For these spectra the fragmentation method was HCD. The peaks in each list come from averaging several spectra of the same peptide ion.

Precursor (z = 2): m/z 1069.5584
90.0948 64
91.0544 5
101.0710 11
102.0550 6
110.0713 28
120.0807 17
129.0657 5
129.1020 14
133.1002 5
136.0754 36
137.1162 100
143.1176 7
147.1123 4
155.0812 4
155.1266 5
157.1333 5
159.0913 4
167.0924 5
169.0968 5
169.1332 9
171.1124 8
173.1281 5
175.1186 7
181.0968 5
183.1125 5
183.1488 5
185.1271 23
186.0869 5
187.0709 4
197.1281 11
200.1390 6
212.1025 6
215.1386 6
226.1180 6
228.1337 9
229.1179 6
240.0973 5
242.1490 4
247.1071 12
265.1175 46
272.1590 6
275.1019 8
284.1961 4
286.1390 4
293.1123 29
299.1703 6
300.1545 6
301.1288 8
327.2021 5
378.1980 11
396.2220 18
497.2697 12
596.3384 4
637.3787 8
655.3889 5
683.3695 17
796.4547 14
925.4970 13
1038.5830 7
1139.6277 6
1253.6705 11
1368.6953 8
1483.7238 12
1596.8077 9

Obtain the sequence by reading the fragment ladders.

The neutral mass of the precursor (m/z 1069.5584, 2+) is 2137.102 Da.

Starting from water plus a proton (19.018), the y series reads from the C-terminus:
y1 185.1271: +166.1093 = R(+10.01)
y2 299.1703: +114.0432 = N
y3 396.2220: +97.0517 = P
y4 497.2697: +101.0477 = T
y5 596.3384: +99.0687 = V
y6 683.3695: +87.0311 = S
y7 796.4547: +113.0852 = L/I
y8 925.4970: +129.0423 = E
y9 1038.5830: +113.0860 = L/I
y10 1139.6277: +101.0447 = T
y11 1253.6705: +114.0428 = N
y12 1368.6953: +115.0248 = D
y13 1483.7238: +115.0285 = D
y14 1596.8077: +113.0839 = L/I
The last y ion falls 541.30 short of MH+, which corresponds to a gap that this step does not resolve

b series, N-terminal residue first, counted from a proton (1.007):
b2 293.1123: +292.1050 = perhaps E + Y (order unknown)
b? 655.3889: +362.2766 = a gap that this step does not resolve

b 293.1123 plus y 1596.8077 differs from the neutral mass plus two protons by 249.20 = a gap that this step does not resolve

These singly charged ions give only part of the sequence: {292.1050}{249.20}LDDNTLELSVTPNR[+10.0083]. L = Leu or Ile.

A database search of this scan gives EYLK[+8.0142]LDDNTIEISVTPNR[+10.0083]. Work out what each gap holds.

- EY: calculated 292.106, observed 292.1050
- LK[+8.0142]: calculated 249.193, observed 249.20
The whole peptide comes to 2137.102 Da, against 2137.102 measured.

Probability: 99%
Fragment annotation: a1 (102.0550), Y immonium (136.0754), y1 (185.1271), int. TI-H2O (197.1281), int. PN (212.1025), int. TI (215.1386), int. LD (229.1179), a2 (265.1175), b2-H2O (275.1019), b2 (293.1123), y2 (299.1703), a3 (378.1980), y3 (396.2220), y4 (497.2697), y5 (596.3384), b5-H2O (637.3787), b5 (655.3889), y6 (683.3695), y7 (796.4547), y8 (925.4970), y9 (1038.5830), y10 (1139.6277), y11 (1253.6705), y12 (1368.6953), y13 (1483.7238), y14 (1596.8077)